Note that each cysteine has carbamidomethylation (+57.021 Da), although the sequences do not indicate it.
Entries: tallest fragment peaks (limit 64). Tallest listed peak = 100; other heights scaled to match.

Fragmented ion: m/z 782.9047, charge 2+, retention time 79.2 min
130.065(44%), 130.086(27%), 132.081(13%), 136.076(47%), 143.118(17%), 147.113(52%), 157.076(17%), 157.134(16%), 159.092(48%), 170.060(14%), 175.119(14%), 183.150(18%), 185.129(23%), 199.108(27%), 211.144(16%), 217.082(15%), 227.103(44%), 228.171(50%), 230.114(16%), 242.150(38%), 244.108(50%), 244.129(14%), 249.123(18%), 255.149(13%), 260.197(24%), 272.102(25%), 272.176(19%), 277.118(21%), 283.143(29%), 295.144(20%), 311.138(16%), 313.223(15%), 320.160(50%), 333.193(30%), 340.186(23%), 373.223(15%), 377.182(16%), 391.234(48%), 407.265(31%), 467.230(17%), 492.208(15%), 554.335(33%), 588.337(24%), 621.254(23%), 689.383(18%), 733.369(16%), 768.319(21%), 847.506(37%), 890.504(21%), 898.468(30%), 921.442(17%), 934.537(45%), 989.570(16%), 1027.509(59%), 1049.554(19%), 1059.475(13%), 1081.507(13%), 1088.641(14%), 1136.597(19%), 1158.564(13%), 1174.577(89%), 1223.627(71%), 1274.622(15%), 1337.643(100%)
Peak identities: 1337.643 y10, 1174.577 y9, 1027.509 y8, 147.113 y1, 228.171 b2, 391.234 b3, 136.076 imm(Y), 554.335 y4, 407.265 y3, 898.468 y7, 130.086 y1-NH3, 260.197 y2, 377.182 internal-TQF, 733.369 y11++, 211.144 b2-NH3, 492.208 internal-DTQF, 373.223 b3-H2O
Proposed peptide: VKYFEDTQFFIK
Confidence: near certain, 99%
Lower-ranked matches: none found
PTMs: none
Chemical formula: C77H109N15O20
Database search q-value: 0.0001
Organism: Cajanus cajan
Measured neutral mass: 1563.795 Da

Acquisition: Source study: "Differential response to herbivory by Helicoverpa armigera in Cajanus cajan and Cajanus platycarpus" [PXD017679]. Taxon: Cajanus cajan. Leaf protein extraction, FASP digestion with trypsin, C18 stage-tip cleanup, LC-MS/MS on Q Exactive HF. Recorded for this sample: material: leaf. Proteolytic enzyme: trypsin. These spectra were measured on Q Exactive HF.